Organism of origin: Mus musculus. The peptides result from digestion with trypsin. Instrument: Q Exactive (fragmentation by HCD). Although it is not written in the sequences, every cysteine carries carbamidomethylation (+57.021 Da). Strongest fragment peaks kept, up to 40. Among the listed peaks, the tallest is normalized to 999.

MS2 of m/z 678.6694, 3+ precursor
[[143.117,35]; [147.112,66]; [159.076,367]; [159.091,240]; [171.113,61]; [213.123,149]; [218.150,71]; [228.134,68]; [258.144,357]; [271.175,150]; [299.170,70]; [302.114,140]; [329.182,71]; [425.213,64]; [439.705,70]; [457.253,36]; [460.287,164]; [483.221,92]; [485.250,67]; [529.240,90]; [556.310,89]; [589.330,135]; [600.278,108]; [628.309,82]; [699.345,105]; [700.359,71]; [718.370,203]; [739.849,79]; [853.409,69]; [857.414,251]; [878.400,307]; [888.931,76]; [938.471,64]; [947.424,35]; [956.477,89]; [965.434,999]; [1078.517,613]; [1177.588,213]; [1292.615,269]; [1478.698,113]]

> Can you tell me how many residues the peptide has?
18 residues.

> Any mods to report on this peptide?
Yes, the peptide carries a diglycine remnant of ubiquitin on K16.

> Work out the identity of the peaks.
y1 +K: 147.112
y2 +A: 218.150
y3 +K(gg): 460.287
y4 +E: 589.330
y5 +E: 718.370
y6 +C: 878.400
y6^2+: 439.705
y7 +S: 965.434
y7^2+: 483.221
y8 +L: 1078.517
y9 +V: 1177.588
y10 +D: 1292.615
y11 +W: 1478.698
y11^2+: 739.849
y14^2+ +GGL: 853.409
y15^2+ +A: 888.931
y16^2+ +V: 938.471
b2 +TG: 159.076
b3 +V: 258.144
b4 +A: 329.182
b7 +GGL: 556.310
b9 +WD: 857.414
b10 +V: 956.477
y5-H2O: 700.359
y7-H2O: 947.424
b6-H2O: 425.213
internal-VA-CO: 143.117
internal-VA: 171.113
internal-GVA: 228.134
internal-AGGL: 299.170
internal-WD: 302.114
W immonium: 159.091

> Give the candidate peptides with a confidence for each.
{"TGVAGGLWDVLSCEEK(gg)AK": 0.99}